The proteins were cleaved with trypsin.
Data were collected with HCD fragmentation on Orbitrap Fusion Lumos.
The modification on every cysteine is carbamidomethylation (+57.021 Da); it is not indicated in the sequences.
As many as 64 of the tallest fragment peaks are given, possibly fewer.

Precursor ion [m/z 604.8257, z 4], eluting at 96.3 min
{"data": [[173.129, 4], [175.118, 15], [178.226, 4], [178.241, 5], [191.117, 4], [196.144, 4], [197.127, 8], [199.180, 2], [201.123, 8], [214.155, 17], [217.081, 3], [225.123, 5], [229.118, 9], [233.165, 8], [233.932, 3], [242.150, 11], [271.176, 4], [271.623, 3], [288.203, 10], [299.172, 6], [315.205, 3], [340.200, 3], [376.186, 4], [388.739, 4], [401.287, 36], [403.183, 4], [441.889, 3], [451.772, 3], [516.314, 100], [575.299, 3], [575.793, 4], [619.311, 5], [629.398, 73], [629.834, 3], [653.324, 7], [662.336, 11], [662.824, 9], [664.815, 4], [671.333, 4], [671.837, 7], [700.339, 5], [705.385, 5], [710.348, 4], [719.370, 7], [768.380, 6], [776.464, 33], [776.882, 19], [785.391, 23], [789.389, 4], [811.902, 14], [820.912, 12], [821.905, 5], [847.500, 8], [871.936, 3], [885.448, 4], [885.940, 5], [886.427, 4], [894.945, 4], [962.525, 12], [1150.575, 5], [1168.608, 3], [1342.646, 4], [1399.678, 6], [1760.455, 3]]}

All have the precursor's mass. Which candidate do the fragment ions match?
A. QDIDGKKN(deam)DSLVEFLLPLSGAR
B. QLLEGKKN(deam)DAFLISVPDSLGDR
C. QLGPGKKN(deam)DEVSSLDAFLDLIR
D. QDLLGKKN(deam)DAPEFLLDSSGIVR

Which one? C, QLGPGKKN(deam)DEVSSLDAFLDLIR. In terms of matched b and y ions, the counts are 2 for A, 2 for B, 15 for C and 1 for D.

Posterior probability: 0.85
Marked peaks:
mz,ion
173.129,int. SL-CO
175.118,y1
201.123,int. SL
214.155,a2
225.123,b2-NH3
229.118,int. EV
242.150,b2
271.176,a3
288.203,y2
299.172,b3
315.205,y5 2+
340.200,int. GPGK
376.186,int. FLD
388.739,y6 2+
401.287,y3
403.183,int. EVSS
516.314,y4
575.299,b11-H2O 2+
575.793,b11-NH3 2+
619.311,b12-NH3 2+
629.398,y5
662.336,b13-H2O 2+
662.824,b13-NH3 2+
671.333,b13 2+
719.370,b14-NH3 2+
776.464,y6
776.882,b15-NH3 2+
785.391,b15 2+
811.902,b16-H2O 2+
820.912,b16 2+
847.500,y7
885.448,b17-H2O 2+
885.940,b17-NH3 2+
962.525,y8
1150.575,b11-NH3